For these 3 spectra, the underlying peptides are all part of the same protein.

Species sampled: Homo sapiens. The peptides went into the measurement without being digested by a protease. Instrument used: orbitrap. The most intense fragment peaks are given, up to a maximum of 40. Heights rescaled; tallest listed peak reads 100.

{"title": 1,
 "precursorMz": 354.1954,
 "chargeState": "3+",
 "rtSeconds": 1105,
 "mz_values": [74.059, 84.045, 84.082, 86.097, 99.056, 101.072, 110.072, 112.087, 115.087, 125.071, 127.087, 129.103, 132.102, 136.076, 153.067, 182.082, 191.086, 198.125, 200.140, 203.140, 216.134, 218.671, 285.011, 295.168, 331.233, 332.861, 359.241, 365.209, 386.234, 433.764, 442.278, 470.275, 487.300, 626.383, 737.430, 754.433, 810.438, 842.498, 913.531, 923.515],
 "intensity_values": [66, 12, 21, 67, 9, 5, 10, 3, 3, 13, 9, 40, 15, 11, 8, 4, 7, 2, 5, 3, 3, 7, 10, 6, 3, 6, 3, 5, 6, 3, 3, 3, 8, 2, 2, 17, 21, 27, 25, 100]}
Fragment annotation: immonium L/I = 86.097; y7 = 842.498; y8 = 913.531; y6-NH3 = 754.433; y1 = 132.102; immonium Q-NH3 = 84.045; y4 = 487.300; a2 = 191.086; precursor-CH4SO^3 = 332.861; y6^2 = 386.234; immonium Q = 101.072; y3 = 359.241; y2 = 203.140; immonium R-NH3 = 112.087; y4-NH3 = 470.275
Interpretation: M(ox)AAQRQRAL (confidence 99%)

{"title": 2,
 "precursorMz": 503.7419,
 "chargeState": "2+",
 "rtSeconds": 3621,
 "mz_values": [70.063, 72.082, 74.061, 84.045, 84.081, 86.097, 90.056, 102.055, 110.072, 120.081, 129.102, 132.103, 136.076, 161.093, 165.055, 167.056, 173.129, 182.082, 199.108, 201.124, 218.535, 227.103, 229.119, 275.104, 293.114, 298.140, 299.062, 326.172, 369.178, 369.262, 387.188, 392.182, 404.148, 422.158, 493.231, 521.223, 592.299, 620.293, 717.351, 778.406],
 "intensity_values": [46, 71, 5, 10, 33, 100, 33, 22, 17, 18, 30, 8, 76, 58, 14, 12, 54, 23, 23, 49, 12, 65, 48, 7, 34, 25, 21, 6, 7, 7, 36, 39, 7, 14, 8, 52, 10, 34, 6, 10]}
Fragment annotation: immonium Y = 136.076; immonium V = 72.082; int(PE) = 227.103; y2 = 161.093; b4 = 521.223; a2 = 201.124; b2 = 229.119; immonium P = 70.063; b3 = 392.182; y4 = 387.188; b5 = 620.293; int(EY) = 293.114; y1 = 90.056; int(PEA) = 298.140; int(PE-CO) = 199.108; immonium E = 102.055; int(EYE) = 422.158; a5 = 592.299; immonium E-H2O = 84.045; a4 = 493.231; int(EY-H2O) = 275.104; int(EYE-H2O) = 404.148; y4-H2O = 369.178; int(EVP) = 326.172; b6 = 717.351
Interpretation: VEYEVPEAA (confidence 99%)

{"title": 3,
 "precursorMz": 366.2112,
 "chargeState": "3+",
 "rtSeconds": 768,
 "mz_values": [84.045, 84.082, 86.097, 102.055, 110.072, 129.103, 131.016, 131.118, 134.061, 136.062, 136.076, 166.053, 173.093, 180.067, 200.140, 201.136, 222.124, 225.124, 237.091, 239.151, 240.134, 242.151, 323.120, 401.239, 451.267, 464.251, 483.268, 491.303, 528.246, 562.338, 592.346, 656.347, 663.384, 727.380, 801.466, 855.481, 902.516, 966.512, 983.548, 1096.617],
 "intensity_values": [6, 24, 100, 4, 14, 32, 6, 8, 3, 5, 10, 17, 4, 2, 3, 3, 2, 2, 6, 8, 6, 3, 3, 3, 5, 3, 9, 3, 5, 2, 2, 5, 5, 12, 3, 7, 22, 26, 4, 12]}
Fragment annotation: immonium L/I = 86.097; y8-NH3 = 966.512; immonium K-NH3 = 84.082; y1 = 166.053; y6 = 727.380; precursor = 1096.617; immonium Y = 136.076; y7 = 855.481; immonium Q-NH3 = 84.045; y2 = 237.091; y4 = 528.246; y6-CH4SO = 663.384; y5 = 656.347; y1-CH4SO = 102.055; y2-CH4SO = 173.093; y8 = 983.548; y4-CH4SO = 464.251; int(KA) = 200.140; b2 = 242.151; b2-NH3 = 225.124; y5-CH4SO = 592.346
Interpretation: LQKAKKYAM(ox) (confidence 99%)

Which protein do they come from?
Poly(U)-binding-splicing factor PUF60 (PUF60, Q9UHX1).

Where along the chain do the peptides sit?
LQKAKKYAM (67-75), MAAQRQRAL (117-125), VEYEVPEAA (175-183).

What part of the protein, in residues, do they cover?
Together they cover 27 out of 559 residues (5%).